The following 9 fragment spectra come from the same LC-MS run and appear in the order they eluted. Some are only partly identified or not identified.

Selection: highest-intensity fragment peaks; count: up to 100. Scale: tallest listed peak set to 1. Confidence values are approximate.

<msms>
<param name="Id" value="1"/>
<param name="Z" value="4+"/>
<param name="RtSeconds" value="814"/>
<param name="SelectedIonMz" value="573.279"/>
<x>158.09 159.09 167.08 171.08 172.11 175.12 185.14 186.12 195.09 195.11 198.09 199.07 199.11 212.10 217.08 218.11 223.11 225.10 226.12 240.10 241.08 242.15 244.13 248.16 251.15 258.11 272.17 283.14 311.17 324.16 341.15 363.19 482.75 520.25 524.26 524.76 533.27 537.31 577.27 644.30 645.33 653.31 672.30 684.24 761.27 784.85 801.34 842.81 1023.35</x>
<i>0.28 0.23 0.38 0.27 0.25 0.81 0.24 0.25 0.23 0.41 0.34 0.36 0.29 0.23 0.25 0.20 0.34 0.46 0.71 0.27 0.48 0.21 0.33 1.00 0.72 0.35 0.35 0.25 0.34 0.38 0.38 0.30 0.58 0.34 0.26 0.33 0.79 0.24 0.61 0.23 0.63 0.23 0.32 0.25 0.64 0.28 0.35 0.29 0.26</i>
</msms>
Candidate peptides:
* LHK[Carbamidomethyl]TPQSDTPPEQEGPQDTK: 35%
* anything else: 65%
Neutral mass: 2289.087 Da
What each peak is: 248.16: y2; 251.15: b2; 283.14: internal-GPQ; 324.16: internal-PPE; 341.15: internal-PQD; 363.19: y3; 482.75: b8++; 524.26: b9-H2O++; 524.76: b9-NH3++; 533.27: b9++; 537.31: b4; 645.33: y6

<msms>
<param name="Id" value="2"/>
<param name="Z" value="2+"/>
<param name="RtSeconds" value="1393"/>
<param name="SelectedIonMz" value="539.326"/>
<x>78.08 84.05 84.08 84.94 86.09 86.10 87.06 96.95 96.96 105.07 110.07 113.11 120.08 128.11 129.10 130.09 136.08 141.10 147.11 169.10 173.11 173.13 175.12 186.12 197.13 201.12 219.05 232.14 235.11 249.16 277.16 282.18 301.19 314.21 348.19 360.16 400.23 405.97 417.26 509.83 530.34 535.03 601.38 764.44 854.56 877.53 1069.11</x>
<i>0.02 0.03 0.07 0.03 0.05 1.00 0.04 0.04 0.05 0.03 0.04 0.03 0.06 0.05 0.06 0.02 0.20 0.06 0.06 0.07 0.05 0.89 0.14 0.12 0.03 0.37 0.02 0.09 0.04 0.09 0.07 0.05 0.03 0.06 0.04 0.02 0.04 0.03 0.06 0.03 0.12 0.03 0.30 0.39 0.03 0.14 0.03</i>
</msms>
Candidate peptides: unknown
Neutral mass: 1076.637 Da

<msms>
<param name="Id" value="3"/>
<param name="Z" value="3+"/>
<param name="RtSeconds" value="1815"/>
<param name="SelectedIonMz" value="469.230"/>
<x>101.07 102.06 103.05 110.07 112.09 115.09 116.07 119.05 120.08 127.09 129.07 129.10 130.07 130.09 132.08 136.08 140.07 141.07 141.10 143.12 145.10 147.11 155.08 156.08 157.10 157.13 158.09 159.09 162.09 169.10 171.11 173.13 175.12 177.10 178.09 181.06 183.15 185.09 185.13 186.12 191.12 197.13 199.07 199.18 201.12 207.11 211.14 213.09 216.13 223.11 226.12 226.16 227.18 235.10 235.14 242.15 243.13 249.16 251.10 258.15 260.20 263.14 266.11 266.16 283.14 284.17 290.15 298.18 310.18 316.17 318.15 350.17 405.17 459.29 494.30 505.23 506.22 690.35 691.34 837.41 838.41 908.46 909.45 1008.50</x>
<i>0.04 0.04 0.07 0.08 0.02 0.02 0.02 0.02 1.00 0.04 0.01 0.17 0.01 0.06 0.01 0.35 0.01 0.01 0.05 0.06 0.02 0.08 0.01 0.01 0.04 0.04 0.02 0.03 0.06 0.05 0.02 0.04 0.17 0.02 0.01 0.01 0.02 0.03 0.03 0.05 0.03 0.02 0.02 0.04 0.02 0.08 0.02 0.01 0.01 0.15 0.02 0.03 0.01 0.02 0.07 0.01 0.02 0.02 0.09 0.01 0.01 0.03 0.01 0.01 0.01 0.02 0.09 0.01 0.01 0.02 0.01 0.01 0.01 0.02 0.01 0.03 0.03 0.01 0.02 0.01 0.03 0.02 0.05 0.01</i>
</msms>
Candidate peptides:
* FSYVAFK[Carboxymethyl]TNDR: 75%
* anything else: 25%
Neutral mass: 1404.668 Da
What each peak is: 112.09: imm. R-NH3; 120.08: imm. F; 136.08: imm. Y; 143.12: internal-VA-CO; 158.09: y1-NH3; 171.11: internal-VA; 175.12: y1; 207.11: a2; 223.11: internal-SY-CO; 235.10: b2; 235.14: internal-YV-CO; 251.10: internal-SY; 263.14: internal-YV; 290.15: y2; 350.17: internal-SYV; 505.23: y4; 691.34: y5; 838.41: y6; 909.45: y7; 1008.50: y8

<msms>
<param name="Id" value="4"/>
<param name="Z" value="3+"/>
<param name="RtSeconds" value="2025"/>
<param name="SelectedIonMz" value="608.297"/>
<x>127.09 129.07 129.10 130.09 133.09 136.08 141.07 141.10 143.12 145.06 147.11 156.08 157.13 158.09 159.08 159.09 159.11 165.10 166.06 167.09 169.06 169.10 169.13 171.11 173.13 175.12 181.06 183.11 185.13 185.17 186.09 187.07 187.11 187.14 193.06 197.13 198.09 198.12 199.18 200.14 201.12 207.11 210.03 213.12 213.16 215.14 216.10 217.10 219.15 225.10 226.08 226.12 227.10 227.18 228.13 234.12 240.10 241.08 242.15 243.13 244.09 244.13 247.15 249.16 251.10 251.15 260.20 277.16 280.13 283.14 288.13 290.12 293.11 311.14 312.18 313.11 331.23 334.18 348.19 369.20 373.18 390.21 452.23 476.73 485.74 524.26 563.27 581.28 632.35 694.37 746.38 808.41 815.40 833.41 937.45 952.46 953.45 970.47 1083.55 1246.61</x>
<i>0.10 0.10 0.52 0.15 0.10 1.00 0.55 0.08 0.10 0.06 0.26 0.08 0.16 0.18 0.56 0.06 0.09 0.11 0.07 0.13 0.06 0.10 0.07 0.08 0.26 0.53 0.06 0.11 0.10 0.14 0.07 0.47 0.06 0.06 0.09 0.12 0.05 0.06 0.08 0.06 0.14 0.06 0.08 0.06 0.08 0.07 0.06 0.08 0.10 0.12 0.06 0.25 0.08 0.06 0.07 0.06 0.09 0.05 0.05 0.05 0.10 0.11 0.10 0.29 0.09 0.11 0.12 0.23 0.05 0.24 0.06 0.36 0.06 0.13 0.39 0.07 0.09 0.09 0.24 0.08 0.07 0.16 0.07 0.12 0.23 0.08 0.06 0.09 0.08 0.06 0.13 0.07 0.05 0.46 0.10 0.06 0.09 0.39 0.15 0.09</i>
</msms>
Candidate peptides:
* GEGSVFYIHSNLESQR: 99%
Calculated mass: 1821.8646 Da; Backbone bonds with an ion: 9 of 15; Neutral mass: 1821.869 Da; Specificity: one end was not made by the enzyme; Residues the ladder does not order: G1-E2, S4-F6, N11-E13, S14-Q15
What each peak is: 136.08: imm. Y; 158.09: y1-NH3; 159.08: a2; 169.06: b2-H2O; 175.12: y1; 187.07: b2; 216.10: a3; 226.08: b3-H2O; 226.12: internal-GSV-H2O; 244.09: b3; 244.13: internal-GSV; 313.11: b4-H2O; 334.18: internal-SVF; 373.18: y3-NH3; 390.21: y3; 452.23: internal-IHSN; 476.73: y8-H2O++; 485.74: y8++; 746.38: y6; 815.40: y7-H2O; 833.41: y7; 952.46: y8-H2O; 953.45: y8-NH3; 970.47: y8; 1083.55: y9; 1246.61: y10

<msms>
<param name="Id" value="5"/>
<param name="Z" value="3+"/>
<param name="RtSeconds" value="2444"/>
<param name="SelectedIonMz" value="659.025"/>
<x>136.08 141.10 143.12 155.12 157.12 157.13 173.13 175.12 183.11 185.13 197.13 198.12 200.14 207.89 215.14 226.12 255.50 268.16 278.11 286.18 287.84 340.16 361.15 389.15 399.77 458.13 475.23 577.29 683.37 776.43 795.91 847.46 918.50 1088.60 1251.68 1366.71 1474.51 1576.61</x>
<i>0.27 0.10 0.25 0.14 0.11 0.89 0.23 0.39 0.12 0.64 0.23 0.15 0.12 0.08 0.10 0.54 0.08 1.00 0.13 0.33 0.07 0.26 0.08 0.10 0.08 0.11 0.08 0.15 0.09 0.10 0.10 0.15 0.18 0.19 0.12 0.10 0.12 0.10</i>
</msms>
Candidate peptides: unidentified
Neutral mass: 1974.053 Da

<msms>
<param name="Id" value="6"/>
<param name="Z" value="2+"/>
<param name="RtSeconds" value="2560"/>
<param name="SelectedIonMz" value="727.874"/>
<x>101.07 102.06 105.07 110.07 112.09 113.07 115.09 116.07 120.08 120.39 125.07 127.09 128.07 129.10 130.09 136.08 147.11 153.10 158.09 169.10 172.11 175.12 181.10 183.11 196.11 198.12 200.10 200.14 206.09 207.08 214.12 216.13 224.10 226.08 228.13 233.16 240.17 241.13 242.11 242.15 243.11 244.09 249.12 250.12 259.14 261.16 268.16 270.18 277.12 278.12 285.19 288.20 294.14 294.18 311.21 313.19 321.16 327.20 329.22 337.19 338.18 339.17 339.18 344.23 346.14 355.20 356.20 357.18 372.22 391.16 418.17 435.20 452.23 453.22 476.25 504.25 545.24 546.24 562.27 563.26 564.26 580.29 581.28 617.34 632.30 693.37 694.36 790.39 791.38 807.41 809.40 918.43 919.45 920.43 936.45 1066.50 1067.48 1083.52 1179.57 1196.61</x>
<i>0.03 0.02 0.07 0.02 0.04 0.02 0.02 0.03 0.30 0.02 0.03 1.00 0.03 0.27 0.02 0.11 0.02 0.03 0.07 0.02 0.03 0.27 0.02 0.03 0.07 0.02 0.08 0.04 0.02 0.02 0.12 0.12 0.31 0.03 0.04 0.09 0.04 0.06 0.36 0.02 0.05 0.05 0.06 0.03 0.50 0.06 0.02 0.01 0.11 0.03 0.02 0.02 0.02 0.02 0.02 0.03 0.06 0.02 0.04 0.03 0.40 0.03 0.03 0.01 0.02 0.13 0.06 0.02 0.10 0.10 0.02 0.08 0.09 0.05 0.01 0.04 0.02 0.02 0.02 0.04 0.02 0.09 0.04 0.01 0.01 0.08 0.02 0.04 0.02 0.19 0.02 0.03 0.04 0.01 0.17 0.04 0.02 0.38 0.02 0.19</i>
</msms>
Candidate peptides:
* SK[Carbamyl]IFENLQNYR: 80%
* [Carbamyl]-SKIFENLQNYR: 10%
Neutral mass: 1453.733 Da
What each peak is, assuming the first: 101.07: imm. Q; 102.06: imm. E; 112.09: imm. R-NH3; 120.08: imm. F; 136.08: imm. Y; 158.09: y1-NH3; 175.12: y1; 200.14: internal-NL-CO; 226.08: internal-EN-H2O; 228.13: internal-NL; 233.16: internal-IF-CO; 241.13: b2-H2O; 242.11: b2-NH3; 242.15: internal-LQ; 244.09: internal-EN; 249.12: internal-FE-CO; 250.12: internal-NY-CO; 259.14: b2; 261.16: internal-IF; 277.12: internal-FE; 278.12: internal-NY; 285.19: internal-K[Carbamyl]I; 321.16: y2-NH3; 338.18: y2; 344.23: a3; 355.20: b3-NH3; 357.18: internal-ENL; 372.22: b3; 391.16: internal-FEN; 435.20: y3-NH3; 452.23: y3; 504.25: internal-IFEN; 562.27: y4-H2O; 563.26: y4-NH3; 580.29: y4; 632.30: b10-NH3++; 693.37: y5; 807.41: y6; 936.45: y7; 1066.50: y8-NH3; 1083.52: y8; 1179.57: y9-NH3; 1196.61: y9

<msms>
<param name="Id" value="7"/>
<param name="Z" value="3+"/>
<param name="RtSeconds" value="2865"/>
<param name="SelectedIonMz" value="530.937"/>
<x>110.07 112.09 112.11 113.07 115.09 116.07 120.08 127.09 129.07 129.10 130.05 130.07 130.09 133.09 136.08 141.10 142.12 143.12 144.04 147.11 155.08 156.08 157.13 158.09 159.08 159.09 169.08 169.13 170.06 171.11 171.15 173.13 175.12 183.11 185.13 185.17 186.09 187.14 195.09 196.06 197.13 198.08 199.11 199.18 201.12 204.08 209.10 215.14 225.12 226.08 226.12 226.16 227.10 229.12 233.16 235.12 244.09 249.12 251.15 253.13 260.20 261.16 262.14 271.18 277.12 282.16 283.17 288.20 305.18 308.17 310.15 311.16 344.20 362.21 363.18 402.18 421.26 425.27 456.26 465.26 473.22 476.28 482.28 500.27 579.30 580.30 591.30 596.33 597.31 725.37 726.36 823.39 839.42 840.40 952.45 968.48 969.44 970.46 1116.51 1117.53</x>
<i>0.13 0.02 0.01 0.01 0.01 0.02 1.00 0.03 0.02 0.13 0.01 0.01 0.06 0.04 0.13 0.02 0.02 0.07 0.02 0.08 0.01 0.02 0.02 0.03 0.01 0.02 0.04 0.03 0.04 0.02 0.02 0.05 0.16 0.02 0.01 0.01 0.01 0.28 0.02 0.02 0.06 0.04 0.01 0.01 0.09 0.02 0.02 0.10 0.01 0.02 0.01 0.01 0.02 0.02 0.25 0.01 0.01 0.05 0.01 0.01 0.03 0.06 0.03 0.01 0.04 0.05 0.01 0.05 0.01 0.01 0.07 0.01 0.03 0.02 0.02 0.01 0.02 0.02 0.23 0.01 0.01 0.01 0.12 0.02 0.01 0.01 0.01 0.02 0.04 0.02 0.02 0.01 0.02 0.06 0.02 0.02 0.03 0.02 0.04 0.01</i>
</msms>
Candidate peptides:
* FLTLFENEN[Deamidated]GHIR: 60%
* FLTLFEN[Deamidated]ENGHIR: 35%
Neutral mass: 1589.789 Da
What each peak is, assuming the first: 110.07: imm. H; 112.09: imm. R-NH3; 120.08: imm. F; 158.09: y1-NH3; 175.12: y1; 187.14: internal-LT-CO; 195.09: internal-GH; 197.13: internal-LT-H2O; 215.14: internal-LT; 226.08: internal-EN-H2O; 233.16: a2; 244.09: internal-EN; 249.12: internal-FE-CO; 251.15: internal-HI; 261.16: b2; 271.18: y2-NH3; 277.12: internal-FE; 288.20: y2; 308.17: internal-GHI; 344.20: b3-H2O; 362.21: b3; 425.27: y3; 465.26: y4-NH3; 482.28: y4; 597.31: y5; 726.36: y6; 840.40: y7; 969.44: y8; 1116.51: y9

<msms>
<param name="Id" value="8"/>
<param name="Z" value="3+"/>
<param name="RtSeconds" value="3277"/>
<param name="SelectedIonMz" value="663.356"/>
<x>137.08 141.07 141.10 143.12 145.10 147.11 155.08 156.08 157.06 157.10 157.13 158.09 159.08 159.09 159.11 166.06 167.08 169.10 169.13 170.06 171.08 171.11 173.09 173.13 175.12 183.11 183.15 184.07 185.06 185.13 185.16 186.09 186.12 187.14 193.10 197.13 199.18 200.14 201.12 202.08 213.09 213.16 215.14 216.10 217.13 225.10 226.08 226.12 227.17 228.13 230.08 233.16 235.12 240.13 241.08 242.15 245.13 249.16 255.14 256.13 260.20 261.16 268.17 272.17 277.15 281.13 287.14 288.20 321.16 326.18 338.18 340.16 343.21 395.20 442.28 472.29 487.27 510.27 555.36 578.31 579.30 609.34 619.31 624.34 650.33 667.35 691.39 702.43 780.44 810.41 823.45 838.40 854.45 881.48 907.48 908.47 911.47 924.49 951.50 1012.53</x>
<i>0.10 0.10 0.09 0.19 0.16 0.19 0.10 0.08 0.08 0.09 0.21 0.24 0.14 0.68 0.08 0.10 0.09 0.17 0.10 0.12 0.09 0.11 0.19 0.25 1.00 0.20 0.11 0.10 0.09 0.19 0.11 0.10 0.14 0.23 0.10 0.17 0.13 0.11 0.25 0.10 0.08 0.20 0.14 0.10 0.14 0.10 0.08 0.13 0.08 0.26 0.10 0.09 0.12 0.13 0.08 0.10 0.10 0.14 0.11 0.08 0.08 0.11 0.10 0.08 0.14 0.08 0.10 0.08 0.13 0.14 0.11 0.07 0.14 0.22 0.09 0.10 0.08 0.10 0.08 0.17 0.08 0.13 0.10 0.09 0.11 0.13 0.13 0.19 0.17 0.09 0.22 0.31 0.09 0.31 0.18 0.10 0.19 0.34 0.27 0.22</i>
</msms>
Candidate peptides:
* TALSHVDNLITGVTK[Carbamyl]GYR: 90%
Calculated mass: 1987.0487 Da; Backbone bonds with an ion: 11 of 17; Neutral mass: 1987.046 Da; Residues the ladder does not order: T1-A2, L3-H5, D7-N8, G12-V13, T14-K15
What each peak is: 145.10: a2; 155.08: b2-H2O; 158.09: y1-NH3; 173.09: b2; 175.12: y1; 268.17: b3-H2O; 321.16: y2-NH3; 338.18: y2; 395.20: y3; 510.27: b5; 609.34: b6; 624.34: y11-NH3++; 650.33: y5-NH3; 667.35: y5; 810.41: a8; 823.45: y7; 838.40: b8; 907.48: b17++; 924.49: y8; 951.50: b9

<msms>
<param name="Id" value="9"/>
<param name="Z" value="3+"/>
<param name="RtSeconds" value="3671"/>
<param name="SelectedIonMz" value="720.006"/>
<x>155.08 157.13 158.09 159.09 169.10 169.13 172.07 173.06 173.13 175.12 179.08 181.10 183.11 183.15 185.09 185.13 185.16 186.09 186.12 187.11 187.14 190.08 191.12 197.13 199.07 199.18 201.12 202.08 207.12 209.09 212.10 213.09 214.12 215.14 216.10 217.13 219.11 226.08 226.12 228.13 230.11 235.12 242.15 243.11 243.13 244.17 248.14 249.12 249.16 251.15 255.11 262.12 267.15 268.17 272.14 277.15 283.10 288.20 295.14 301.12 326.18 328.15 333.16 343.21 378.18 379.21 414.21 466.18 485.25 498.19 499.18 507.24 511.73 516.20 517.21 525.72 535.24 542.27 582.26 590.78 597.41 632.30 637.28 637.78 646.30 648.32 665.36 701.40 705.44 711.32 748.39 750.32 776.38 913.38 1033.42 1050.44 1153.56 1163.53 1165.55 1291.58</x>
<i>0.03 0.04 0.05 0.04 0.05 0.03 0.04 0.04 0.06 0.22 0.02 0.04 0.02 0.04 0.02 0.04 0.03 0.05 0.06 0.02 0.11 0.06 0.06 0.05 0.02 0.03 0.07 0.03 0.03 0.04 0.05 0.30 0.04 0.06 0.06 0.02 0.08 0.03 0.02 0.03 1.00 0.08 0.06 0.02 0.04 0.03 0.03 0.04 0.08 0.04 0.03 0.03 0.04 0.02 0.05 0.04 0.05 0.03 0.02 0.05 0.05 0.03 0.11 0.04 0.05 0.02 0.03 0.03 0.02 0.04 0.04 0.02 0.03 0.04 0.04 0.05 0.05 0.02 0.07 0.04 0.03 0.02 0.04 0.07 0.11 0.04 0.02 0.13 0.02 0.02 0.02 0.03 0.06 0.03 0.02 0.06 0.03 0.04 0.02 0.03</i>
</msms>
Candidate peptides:
* DGQNTPHYHLQFFTLEPN: 99%
Calculated mass: 2156.9916 Da; Backbone bonds with an ion: 9 of 17; Neutral mass: 2156.996 Da; Specificity: one end was not made by the enzyme; Residues the ladder does not order: D1-G2, N4-T5, P6-H7, F12-E16, P17-N18
What each peak is: 173.06: b2; 212.10: y2-H2O; 213.09: y2-NH3; 230.11: y2; 283.10: b3-H2O; 301.12: b3; 414.21: internal-YHL; 498.19: b5-H2O; 499.18: b5-NH3; 516.20: b5; 517.21: b9-NH3++; 525.72: b9++; 535.24: internal-PHYH; 542.27: internal-YHLQ; 582.26: b10++; 637.28: b11-H2O++; 637.78: b11-NH3++; 646.30: b11++; 648.32: internal-PHYHL; 711.32: b12-NH3++; 750.32: b7; 776.38: internal-PHYHLQ; 913.38: b8; 1033.42: b9-NH3; 1050.44: b9; 1163.53: b10; 1291.58: b11

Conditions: The digestion used trypsin. Dissociation method: HCD.